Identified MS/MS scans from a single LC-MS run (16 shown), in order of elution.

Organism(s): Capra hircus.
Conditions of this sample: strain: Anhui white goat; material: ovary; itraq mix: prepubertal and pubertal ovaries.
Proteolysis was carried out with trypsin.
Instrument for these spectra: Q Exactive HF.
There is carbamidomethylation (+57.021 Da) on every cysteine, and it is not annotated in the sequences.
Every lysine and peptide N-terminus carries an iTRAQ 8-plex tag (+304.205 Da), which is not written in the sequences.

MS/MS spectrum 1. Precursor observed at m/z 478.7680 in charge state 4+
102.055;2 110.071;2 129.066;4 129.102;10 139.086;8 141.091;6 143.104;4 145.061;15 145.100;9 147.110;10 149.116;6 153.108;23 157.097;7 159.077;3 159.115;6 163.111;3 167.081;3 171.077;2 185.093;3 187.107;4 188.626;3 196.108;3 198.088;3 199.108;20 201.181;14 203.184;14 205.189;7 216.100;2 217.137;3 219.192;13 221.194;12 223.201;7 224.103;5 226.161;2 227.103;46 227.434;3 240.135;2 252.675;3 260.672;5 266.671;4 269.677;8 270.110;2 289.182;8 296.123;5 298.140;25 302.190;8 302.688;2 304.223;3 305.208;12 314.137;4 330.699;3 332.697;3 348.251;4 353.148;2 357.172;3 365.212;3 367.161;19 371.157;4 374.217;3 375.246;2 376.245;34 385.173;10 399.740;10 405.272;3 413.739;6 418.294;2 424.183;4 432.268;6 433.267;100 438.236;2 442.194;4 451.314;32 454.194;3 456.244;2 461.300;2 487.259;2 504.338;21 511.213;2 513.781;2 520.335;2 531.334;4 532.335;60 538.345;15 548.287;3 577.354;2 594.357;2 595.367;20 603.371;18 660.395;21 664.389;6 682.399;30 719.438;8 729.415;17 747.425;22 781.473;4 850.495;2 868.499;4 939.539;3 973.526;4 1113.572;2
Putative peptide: AGVAGSPEASVSGSK, probability 0.99
Assigned peaks: 451.314: y1, 226.161: y1++, 538.345: y2, 269.677: y2++, 595.367: y3, 682.399: y4, 781.473: y5, 868.499: y6, 939.539: y7, 376.245: b1, 433.267: b2, 532.335: b3, 603.371: b4, 660.395: b5, 747.425: b6, 973.526: b8, 520.335: y2-H2O, 260.672: y2-H2O++, 577.354: y3-H2O, 289.182: y3-H2O++, 664.389: y4-H2O, 332.697: y4-H2O++, 850.495: y6-H2O, 729.415: b6-H2O, 1113.572: b10-H2O, 348.251: a1, 405.272: a2, 504.338: a3, 129.066: AG internal, 129.102: GV-CO internal, 145.061: GS internal, 157.097: GV internal, 167.081: SP-H2O internal, 185.093: SP internal, 187.107: SV internal, 199.108: PE-CO internal, 227.103: PE internal, 298.140: PEA internal, 102.055: imm. E, 305.208: intact tag

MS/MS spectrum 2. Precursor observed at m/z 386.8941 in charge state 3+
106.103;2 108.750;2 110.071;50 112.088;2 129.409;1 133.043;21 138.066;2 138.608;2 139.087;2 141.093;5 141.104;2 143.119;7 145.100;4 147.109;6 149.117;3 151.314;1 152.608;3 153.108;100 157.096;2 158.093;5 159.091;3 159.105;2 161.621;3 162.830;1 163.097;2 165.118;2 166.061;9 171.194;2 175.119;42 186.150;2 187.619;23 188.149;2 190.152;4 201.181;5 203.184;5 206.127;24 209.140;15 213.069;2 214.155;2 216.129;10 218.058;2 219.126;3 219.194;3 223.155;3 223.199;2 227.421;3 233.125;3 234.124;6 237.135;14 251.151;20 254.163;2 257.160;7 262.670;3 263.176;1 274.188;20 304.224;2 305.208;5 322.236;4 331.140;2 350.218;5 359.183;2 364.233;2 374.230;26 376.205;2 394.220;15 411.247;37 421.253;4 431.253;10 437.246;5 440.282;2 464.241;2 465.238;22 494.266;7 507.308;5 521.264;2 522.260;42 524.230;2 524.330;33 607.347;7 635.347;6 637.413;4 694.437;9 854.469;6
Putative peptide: CGIIHVR, probability 0.99
Assigned peaks: 175.119: y1, 274.188: y2, 411.247: y3, 206.127: y3++, 524.330: y4, 262.670: y4++, 637.413: y5, 694.437: y6, 465.238: b1, 522.260: b2, 635.347: b3, 158.093: y1-NH3, 257.160: y2-NH3, 394.220: y3-NH3, 507.308: y4-NH3, 437.246: a1, 494.266: a2, 607.347: a3, 209.140: HV-CO internal, 223.155: IH-CO internal, 237.135: HV internal, 251.151: IH internal, 350.218: IHV internal, 364.233: IIH internal, 421.253: GIIH internal, 110.071: imm. H, 112.088: imm. R-NH3, 133.043: imm. C(cam)

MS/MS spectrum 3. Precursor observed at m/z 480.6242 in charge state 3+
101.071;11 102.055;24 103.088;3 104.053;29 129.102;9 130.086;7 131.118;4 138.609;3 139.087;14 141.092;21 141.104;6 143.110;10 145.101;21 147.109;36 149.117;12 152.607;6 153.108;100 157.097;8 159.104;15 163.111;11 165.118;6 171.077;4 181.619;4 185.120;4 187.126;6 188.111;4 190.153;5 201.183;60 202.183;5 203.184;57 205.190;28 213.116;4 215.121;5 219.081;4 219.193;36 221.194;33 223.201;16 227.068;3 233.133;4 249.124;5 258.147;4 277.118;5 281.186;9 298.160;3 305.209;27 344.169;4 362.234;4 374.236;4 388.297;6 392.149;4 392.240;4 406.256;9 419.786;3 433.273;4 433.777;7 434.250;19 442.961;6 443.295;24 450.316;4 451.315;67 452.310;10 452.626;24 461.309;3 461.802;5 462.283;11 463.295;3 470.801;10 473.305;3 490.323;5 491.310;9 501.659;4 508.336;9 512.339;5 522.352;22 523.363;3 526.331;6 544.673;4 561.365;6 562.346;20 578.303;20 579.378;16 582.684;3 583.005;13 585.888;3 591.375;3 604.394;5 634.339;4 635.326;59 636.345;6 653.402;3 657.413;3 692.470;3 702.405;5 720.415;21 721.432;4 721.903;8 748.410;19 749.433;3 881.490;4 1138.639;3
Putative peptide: TGDGIIQK, probability 0.98
Assigned peaks: 451.315: y1, 579.378: y2, 692.470: y3, 406.256: b1, 578.303: b3, 635.326: b4, 748.410: b5, 561.365: y2-H2O, 562.346: y2-NH3, 720.415: a5, 101.071: imm. Q, 305.209: intact tag

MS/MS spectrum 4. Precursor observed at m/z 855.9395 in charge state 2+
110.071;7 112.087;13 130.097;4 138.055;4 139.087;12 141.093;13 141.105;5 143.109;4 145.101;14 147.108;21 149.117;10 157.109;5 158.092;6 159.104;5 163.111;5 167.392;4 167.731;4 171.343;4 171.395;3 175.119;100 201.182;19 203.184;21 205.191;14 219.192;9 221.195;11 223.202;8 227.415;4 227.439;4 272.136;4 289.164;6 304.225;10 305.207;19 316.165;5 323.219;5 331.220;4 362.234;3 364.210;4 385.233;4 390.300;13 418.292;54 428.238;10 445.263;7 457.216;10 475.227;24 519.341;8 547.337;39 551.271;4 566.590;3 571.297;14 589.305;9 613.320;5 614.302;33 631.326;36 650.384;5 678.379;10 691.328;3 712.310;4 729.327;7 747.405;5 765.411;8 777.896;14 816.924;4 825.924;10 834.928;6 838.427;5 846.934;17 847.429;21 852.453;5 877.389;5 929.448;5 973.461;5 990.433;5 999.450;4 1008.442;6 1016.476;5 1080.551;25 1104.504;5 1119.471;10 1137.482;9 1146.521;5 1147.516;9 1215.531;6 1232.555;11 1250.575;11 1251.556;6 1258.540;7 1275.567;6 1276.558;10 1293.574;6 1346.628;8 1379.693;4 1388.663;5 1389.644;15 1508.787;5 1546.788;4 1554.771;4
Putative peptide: IEMSSLDGENRR, probability 0.99
Assigned peaks: 175.119: y1, 331.220: y2, 445.263: y3, 631.326: y5, 1293.574: y11, 418.292: b1, 547.337: b2, 678.379: b3, 765.411: b4, 1080.551: b7, 157.109: y1-H2O, 158.092: y1-NH3, 428.238: y3-NH3, 613.320: y5-H2O, 614.302: y5-NH3, 729.327: y6-NH3, 929.448: y8-NH3, 1016.476: y9-NH3, 1146.521: y10-H2O, 1147.516: y10-NH3, 1275.567: y11-H2O, 1276.558: y11-NH3, 747.405: b4-H2O, 390.300: a1, 519.341: a2, 650.384: a3, 846.934: parent-H2O++, 847.429: parent-NH3++, 457.216: GENR internal, 112.087: imm. R-NH3

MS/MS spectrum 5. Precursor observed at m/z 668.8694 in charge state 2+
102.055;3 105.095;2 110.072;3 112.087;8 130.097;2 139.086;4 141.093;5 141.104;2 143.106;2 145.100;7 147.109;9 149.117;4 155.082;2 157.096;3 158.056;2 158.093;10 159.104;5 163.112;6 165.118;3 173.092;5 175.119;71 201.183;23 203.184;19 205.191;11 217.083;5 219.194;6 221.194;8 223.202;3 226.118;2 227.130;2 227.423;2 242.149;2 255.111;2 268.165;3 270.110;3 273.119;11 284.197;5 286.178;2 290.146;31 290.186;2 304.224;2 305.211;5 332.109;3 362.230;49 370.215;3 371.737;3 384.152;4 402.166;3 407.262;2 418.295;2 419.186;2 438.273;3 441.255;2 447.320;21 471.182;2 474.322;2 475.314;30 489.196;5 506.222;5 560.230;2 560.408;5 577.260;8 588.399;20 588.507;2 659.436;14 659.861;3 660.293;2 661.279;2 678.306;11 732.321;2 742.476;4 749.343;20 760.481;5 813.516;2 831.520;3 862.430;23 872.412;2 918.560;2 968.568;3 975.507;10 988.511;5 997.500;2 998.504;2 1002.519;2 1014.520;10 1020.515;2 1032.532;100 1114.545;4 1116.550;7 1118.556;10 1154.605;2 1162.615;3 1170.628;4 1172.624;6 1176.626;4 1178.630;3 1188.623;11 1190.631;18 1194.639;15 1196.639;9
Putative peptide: GLLATASEDR, probability 0.99
Assigned peaks: 175.119: y1, 290.146: y2, 419.186: y3, 506.222: y4, 577.260: y5, 678.306: y6, 749.343: y7, 862.430: y8, 975.507: y9, 362.230: b1, 475.314: b2, 588.399: b3, 659.436: b4, 760.481: b5, 831.520: b6, 918.560: b7, 1162.615: b9, 158.093: y1-NH3, 273.119: y2-NH3, 402.166: y3-NH3, 489.196: y4-NH3, 560.230: y5-NH3, 660.293: y6-H2O, 661.279: y6-NH3, 732.321: y7-NH3, 742.476: b5-H2O, 813.516: b6-H2O, 447.320: a2, 560.408: a3, 659.861: parent-H2O++, 155.082: AT-H2O internal, 173.092: AT internal, 217.083: SE internal, 268.165: LAT-H2O internal, 286.178: LAT internal, 332.109: SED internal, 102.055: imm. E, 112.087: imm. R-NH3, 305.211: intact tag

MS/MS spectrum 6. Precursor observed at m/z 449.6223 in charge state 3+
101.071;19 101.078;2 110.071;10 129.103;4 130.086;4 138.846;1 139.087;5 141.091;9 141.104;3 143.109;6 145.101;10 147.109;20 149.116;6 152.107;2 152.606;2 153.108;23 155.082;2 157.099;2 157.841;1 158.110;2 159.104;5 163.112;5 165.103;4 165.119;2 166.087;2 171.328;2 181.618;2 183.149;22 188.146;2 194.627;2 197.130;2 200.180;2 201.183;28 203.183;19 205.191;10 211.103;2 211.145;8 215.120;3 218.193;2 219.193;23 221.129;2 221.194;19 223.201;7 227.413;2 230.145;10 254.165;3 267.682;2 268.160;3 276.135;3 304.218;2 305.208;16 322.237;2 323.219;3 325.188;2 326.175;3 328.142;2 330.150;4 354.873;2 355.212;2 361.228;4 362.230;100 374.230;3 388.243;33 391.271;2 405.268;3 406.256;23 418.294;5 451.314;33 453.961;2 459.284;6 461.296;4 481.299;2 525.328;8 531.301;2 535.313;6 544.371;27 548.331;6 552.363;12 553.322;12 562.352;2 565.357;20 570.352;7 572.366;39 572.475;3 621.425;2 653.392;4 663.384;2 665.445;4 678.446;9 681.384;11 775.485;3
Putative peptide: GPLPLNK, probability 0.99
Assigned peaks: 451.314: y1, 565.357: y2, 678.446: y3, 775.485: y4, 388.243: y4++, 362.230: b1, 459.284: b2, 572.366: b3, 548.331: y2-NH3, 544.371: a3, 305.208: intact tag

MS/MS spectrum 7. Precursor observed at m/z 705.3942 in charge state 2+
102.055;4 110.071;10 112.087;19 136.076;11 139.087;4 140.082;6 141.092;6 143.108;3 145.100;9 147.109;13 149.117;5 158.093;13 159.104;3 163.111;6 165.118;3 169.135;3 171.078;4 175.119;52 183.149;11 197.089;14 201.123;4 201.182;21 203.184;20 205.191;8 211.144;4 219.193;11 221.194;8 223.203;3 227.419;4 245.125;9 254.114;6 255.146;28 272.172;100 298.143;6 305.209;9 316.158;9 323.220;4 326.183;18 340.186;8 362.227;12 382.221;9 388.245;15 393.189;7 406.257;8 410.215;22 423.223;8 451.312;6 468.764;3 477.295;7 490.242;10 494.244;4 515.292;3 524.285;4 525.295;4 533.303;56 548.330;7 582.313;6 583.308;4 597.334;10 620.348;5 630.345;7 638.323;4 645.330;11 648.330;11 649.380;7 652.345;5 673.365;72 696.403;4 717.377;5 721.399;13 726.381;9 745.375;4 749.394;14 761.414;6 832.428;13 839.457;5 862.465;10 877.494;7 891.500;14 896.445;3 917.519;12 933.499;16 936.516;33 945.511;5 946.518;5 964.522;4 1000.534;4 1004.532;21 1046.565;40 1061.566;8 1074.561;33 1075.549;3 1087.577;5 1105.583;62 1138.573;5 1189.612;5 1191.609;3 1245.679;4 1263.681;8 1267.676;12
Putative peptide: TAATIDSLASR, probability 0.99
Assigned peaks: 175.119: y1, 533.303: y5, 648.330: y6, 761.414: y7, 862.465: y8, 933.499: y9, 1004.532: y10, 406.257: b1, 477.295: b2, 548.330: b3, 649.380: b4, 877.494: b6, 964.522: b7, 158.093: y1-NH3, 245.125: y2-NH3, 316.158: y3-NH3, 515.292: y5-H2O, 423.223: y8-NH3++, 946.518: b7-H2O, 696.403: parent-H2O++, 112.087: imm. R-NH3

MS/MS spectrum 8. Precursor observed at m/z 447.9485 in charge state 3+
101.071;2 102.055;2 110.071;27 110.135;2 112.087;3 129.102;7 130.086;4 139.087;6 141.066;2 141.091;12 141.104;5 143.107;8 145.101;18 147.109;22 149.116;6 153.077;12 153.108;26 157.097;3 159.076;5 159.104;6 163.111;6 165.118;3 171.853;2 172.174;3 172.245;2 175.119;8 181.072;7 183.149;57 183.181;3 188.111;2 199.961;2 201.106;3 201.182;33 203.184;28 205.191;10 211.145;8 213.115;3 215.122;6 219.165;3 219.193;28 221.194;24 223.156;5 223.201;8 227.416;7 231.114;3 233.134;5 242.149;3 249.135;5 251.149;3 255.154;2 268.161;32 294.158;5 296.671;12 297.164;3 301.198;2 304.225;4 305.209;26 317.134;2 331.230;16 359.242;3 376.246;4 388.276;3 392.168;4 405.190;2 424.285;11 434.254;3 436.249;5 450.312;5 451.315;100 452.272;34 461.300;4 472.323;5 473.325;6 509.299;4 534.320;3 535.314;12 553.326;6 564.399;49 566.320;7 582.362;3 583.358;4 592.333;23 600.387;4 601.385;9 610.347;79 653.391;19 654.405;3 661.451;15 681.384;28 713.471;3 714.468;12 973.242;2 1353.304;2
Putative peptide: FTGAPLK, probability 0.99
Assigned peaks: 451.315: y1, 564.399: y2, 661.451: y3, 331.230: y3++, 553.326: b2, 610.347: b3, 681.384: b4, 535.314: b2-H2O, 592.333: b3-H2O, 424.285: a1, 653.391: a4, 305.209: intact tag

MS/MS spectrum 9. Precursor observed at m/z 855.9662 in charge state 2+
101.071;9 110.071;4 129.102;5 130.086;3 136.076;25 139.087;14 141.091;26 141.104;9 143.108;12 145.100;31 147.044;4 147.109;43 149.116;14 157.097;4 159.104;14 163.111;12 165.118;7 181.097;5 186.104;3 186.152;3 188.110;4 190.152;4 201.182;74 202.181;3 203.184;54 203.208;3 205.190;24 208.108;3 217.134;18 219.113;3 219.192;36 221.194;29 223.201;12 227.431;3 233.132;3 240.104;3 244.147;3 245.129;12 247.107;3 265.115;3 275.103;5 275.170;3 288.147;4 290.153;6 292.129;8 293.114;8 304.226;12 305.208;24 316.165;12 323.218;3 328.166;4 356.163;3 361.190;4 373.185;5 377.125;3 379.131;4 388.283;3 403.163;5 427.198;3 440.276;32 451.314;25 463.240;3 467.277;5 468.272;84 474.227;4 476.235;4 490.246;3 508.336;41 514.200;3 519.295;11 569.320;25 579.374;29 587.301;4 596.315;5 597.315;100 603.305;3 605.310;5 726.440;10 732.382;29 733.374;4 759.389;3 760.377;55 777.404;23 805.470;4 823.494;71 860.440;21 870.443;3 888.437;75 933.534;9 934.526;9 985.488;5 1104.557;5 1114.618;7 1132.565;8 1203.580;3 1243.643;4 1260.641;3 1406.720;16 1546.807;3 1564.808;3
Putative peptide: YEYQPFAGK, probability 0.99
Assigned peaks: 451.314: y1, 508.336: y2, 579.374: y3, 726.440: y4, 823.494: y5, 1114.618: y7, 1243.643: y8, 468.272: b1, 597.315: b2, 760.377: b3, 888.437: b4, 985.488: b5, 1132.565: b6, 1203.580: b7, 934.526: y6-NH3, 440.276: a1, 569.320: a2, 732.382: a3, 860.440: a4, 1104.557: a6, 217.134: PF-CO internal, 219.113: FA internal, 245.129: PF internal, 265.115: EY-CO internal, 275.103: EY-H2O internal, 292.129: YQ internal, 293.114: EY internal, 316.165: PFA internal, 373.185: QPF internal, 101.071: imm. Q, 136.076: imm. Y, 305.208: intact tag

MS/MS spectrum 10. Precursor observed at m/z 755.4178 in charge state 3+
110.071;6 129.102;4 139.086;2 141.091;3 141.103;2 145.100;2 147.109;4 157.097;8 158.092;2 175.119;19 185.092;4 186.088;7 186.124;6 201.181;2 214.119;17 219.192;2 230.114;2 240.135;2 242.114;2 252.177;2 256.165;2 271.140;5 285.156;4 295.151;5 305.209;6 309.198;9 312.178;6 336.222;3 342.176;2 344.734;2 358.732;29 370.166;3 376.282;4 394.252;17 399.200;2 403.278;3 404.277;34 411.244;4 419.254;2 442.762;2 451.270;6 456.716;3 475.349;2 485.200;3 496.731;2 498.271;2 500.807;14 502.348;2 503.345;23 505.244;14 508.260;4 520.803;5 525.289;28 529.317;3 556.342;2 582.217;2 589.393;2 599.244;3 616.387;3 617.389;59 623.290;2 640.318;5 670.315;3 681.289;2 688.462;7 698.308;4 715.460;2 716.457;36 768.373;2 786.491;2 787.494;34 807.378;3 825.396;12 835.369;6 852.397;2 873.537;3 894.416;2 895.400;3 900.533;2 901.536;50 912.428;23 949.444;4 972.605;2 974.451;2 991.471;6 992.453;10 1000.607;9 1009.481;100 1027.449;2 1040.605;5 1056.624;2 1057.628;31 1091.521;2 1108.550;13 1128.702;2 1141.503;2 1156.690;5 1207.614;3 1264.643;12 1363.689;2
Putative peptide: VVNVANVGVVPSGQDNVHR, probability 0.99
Assigned peaks: 175.119: y1, 312.178: y2, 411.244: y3, 525.289: y4, 640.318: y5, 768.373: y6, 825.396: y7, 912.428: y8, 456.716: y8++, 1009.481: y9, 505.244: y9++, 1108.550: y10, 1207.614: y11, 1264.643: y12, 1363.689: y13, 404.277: b1, 503.345: b2, 617.389: b3, 716.457: b4, 787.494: b5, 901.536: b6, 1000.607: b7, 1057.628: b8, 1156.690: b9, 158.092: y1-NH3, 295.151: y2-NH3, 508.260: y4-NH3, 623.290: y5-NH3, 807.378: y7-H2O, 894.416: y8-H2O, 895.400: y8-NH3, 991.471: y9-H2O, 992.453: y9-NH3, 496.731: y9-NH3++, 1091.521: y10-NH3, 1040.605: b8-NH3, 376.282: a1, 475.349: a2, 589.393: a3, 688.462: a4, 972.605: a7, 1128.702: a9, 129.102: VG-CO internal, 157.097: VG internal, 185.092: PS internal, 186.088: AN internal, 186.124: VN-CO internal, 214.119: VN internal, 242.114: PSG internal, 256.165: VGV internal, 271.140: NVG internal, 285.156: NVA internal, 342.176: ANVG internal, 399.200: NVAN internal, 485.200: PSGQD internal, 599.244: PSGQDN internal, 110.071: imm. H

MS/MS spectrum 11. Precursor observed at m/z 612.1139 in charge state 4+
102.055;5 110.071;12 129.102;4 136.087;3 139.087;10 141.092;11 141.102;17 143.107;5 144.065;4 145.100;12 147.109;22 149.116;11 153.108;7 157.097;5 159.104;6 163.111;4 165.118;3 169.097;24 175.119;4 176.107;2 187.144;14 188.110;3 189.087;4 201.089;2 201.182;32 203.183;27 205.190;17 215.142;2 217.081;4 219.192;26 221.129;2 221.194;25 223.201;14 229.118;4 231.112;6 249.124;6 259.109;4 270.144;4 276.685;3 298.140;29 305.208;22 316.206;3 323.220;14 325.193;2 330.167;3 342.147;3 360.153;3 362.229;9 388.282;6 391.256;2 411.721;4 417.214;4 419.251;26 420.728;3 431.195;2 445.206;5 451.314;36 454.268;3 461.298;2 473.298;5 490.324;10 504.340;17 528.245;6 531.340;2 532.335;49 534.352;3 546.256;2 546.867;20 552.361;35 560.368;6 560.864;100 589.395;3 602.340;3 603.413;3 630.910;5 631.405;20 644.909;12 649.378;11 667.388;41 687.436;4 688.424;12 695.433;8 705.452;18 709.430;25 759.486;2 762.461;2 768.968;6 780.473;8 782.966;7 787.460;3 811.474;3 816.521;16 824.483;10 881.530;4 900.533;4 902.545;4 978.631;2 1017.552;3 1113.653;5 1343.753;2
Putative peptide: GGLVGKPAEFTIDTK, probability 0.99
Assigned peaks: 451.314: y1, 552.361: y2, 276.685: y2++, 667.388: y3, 780.473: y4, 362.229: b1, 419.251: b2, 532.335: b3, 631.405: b4, 688.424: b5, 560.864: b6++, 644.909: b8++, 709.430: b9++, 782.966: b10++, 534.352: y2-H2O, 649.378: y3-H2O, 325.193: y3-H2O++, 762.461: y4-H2O, 824.483: b11-H2O++, 391.256: a2, 504.340: a3, 603.413: a4, 129.102: VG-CO internal, 141.102: PA-CO internal, 157.097: VG internal, 169.097: PA internal, 189.087: DT-CO internal, 217.081: DT internal, 221.129: FT-CO internal, 229.118: ID internal, 231.112: FT-H2O internal, 249.124: FT internal, 298.140: PAE internal, 445.206: PAEF internal, 490.324: GK internal, 546.256: PAEFT internal, 589.395: VGK internal, 102.055: imm. E, 305.208: intact tag

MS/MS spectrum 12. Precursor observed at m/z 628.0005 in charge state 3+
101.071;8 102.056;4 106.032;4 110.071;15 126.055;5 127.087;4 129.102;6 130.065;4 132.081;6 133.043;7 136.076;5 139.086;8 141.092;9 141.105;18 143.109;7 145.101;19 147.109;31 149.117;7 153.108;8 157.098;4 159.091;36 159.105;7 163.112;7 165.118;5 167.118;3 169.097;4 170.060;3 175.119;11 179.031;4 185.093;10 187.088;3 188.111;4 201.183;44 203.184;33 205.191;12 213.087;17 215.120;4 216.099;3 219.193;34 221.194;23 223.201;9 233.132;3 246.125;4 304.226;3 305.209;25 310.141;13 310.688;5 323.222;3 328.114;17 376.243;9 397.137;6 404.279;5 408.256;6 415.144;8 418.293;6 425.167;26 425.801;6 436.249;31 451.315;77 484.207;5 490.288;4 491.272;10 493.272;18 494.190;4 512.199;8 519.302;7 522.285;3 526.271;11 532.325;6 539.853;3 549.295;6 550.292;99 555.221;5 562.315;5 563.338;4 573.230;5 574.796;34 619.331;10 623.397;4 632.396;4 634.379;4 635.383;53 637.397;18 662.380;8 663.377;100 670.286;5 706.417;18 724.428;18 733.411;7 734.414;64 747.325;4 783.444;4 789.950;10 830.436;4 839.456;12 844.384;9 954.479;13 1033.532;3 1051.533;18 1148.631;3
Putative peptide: MGGLAPPDDSWK, probability 0.99
Assigned peaks: 451.315: y1, 637.397: y2, 724.428: y3, 839.456: y4, 954.479: y5, 1051.533: y6, 526.271: y6++, 574.796: y7++, 436.249: b1, 493.272: b2, 550.292: b3, 663.377: b4, 734.414: b5, 310.688: y2-NH3++, 706.417: y3-H2O, 1033.532: y6-H2O, 408.256: a1, 635.383: a4, 169.097: AP internal, 185.093: PD-CO internal, 213.087: PD internal, 310.141: PPD internal, 328.114: PDD internal, 415.144: PDDS internal, 425.167: PPDD internal, 512.199: PPDDS internal, 159.091: imm. W, 305.209: intact tag

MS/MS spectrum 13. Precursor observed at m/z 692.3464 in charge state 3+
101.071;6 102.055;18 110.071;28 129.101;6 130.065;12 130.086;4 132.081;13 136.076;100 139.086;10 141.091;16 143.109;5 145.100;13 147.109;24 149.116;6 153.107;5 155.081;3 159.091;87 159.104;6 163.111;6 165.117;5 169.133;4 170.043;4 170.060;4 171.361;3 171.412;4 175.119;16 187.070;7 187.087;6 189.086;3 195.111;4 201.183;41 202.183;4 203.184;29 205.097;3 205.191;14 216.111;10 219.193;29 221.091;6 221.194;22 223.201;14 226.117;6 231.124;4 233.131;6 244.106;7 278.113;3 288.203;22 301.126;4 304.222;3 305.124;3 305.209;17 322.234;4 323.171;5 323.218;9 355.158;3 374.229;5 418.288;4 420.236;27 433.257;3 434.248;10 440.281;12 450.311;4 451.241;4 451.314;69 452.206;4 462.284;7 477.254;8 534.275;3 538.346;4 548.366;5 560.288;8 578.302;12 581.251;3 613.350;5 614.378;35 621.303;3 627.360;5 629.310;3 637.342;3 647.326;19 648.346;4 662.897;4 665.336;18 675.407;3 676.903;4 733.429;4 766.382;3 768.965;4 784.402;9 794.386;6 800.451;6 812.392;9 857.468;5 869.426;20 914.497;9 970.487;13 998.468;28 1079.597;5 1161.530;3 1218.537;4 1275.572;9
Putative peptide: DGTSFGEYGGWYK, probability 0.99
Assigned peaks: 451.314: y1, 614.378: y2, 800.451: y3, 857.468: y4, 914.497: y5, 420.236: b1, 477.254: b2, 578.302: b3, 665.336: b4, 812.392: b5, 869.426: b6, 998.468: b7, 1161.530: b8, 1218.537: b9, 1275.572: b10, 560.288: b3-H2O, 647.326: b4-H2O, 794.386: b5-H2O, 637.342: a4, 187.070: GE internal, 189.086: TS internal, 205.097: FG internal, 216.111: GW-CO internal, 221.091: YG internal, 244.106: GW internal, 278.113: YGG internal, 301.126: GGW internal, 102.055: imm. E, 136.076: imm. Y, 159.091: imm. W, 305.209: intact tag

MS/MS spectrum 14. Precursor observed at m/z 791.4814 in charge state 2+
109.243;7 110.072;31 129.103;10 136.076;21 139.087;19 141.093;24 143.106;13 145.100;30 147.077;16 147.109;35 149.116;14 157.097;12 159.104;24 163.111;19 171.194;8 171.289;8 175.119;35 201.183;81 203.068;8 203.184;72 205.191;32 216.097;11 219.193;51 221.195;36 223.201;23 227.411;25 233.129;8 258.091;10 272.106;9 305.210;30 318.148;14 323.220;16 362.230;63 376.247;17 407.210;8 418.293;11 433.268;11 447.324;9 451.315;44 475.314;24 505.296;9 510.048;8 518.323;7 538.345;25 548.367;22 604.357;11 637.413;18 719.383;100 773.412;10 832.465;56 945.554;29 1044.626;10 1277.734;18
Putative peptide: GIEDIIVSK, probability 0.99
Assigned peaks: 451.315: y1, 538.345: y2, 637.413: y3, 362.230: b1, 475.314: b2, 604.357: b3, 719.383: b4, 832.465: b5, 945.554: b6, 447.324: a2, 305.210: intact tag

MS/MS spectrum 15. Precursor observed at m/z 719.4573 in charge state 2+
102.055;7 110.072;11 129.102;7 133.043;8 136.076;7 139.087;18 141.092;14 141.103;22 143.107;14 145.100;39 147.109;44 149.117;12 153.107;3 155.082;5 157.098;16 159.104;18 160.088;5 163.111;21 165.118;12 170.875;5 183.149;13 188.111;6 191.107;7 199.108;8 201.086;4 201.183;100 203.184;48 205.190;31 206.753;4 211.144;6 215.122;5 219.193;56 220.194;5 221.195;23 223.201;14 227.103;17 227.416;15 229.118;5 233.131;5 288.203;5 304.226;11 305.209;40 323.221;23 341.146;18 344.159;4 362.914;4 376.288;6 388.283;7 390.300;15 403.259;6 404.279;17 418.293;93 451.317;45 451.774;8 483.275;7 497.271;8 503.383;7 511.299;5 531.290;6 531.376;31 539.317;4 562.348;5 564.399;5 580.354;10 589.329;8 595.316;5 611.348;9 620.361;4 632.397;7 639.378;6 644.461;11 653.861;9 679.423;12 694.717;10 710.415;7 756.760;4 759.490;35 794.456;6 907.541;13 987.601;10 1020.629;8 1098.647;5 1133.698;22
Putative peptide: LILDVEK, probability 0.98
Assigned peaks: 451.317: y1, 580.354: y2, 679.423: y3, 794.456: y4, 907.541: y5, 1020.629: y6, 418.293: b1, 531.376: b2, 644.461: b3, 759.490: b4, 987.601: b6, 562.348: y2-H2O, 390.300: a1, 503.383: a2, 102.055: imm. E, 305.209: intact tag

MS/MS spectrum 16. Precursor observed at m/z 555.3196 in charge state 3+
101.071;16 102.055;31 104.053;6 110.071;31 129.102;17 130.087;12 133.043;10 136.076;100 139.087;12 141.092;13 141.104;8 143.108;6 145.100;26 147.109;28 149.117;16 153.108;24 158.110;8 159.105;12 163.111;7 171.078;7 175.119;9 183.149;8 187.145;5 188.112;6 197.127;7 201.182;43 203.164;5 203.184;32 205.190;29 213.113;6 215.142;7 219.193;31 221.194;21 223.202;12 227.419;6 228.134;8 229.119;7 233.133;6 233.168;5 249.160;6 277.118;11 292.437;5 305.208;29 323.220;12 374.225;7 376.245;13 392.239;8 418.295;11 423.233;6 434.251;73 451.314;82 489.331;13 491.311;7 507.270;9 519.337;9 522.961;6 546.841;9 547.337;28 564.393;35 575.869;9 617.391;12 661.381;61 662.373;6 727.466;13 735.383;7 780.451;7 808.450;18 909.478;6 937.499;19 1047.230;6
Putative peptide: EINFEYLK, probability 0.99
Assigned peaks: 451.314: y1, 564.393: y2, 727.466: y3, 434.251: b1, 547.337: b2, 661.381: b3, 808.450: b4, 937.499: b5, 519.337: a2, 780.451: a4, 102.055: imm. E, 136.076: imm. Y